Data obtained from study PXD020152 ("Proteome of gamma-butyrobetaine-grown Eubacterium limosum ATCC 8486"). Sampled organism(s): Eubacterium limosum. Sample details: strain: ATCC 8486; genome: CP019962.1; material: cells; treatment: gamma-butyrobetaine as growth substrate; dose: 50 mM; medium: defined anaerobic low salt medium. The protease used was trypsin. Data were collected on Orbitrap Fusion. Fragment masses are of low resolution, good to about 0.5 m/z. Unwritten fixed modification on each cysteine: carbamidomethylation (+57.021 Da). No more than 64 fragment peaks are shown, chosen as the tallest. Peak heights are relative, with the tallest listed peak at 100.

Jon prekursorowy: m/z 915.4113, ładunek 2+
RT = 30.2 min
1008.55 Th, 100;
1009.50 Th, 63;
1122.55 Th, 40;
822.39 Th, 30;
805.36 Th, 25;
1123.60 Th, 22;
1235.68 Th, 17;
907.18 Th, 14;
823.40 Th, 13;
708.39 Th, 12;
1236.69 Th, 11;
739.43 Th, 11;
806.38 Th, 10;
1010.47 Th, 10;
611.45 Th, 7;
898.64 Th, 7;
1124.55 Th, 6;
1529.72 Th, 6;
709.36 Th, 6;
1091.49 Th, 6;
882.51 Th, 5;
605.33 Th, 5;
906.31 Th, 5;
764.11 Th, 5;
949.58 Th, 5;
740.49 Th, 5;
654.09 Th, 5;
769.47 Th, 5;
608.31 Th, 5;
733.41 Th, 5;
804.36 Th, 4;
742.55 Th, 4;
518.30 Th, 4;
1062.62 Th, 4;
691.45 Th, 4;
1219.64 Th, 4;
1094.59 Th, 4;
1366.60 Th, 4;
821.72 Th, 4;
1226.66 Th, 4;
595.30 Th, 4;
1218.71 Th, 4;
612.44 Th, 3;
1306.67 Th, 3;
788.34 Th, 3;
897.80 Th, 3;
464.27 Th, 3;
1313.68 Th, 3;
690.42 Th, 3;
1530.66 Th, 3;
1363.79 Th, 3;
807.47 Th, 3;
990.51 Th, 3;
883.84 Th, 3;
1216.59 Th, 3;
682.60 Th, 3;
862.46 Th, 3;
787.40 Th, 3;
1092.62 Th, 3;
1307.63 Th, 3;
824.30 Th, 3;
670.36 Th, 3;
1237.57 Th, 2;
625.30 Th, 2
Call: GMDYQLNPGDGAFYGPK
Certainty: 99%
Molecular formula: C82H116N20O26S
Share of listed intensity explained: 77%
Cleavages seen: 8 of 16
Ions assigned: 1008.55 is y10, 1009.50 is y10 M+1, 1122.55 is y11, 822.39 is b7, 805.36 is b7-NH3, 1123.60 is y11 M+1, 1235.68 is y12, 907.18 is precursor-NH3++, 823.40 is b7 M+1, 708.39 is b6, 1236.69 is y12 M+1, 739.43 is y7, 806.38 is b7-NH3 M+1, 611.45 is y5, 1529.72 is b14, 709.36 is b6 M+1, 1091.49 is b10, 740.49 is y7 M+1, 804.36 is b7-H2O, 691.45 is b6-NH3, 1219.64 is b12, 1366.60 is b13, 595.30 is b5, 1218.71 is y12-NH3, 612.44 is y5 M+1, 464.27 is y4, 690.42 is b6-H2O, 1530.66 is b14 M+1, 1363.79 is y13, 990.51 is y10-H2O, 1092.62 is b10 M+1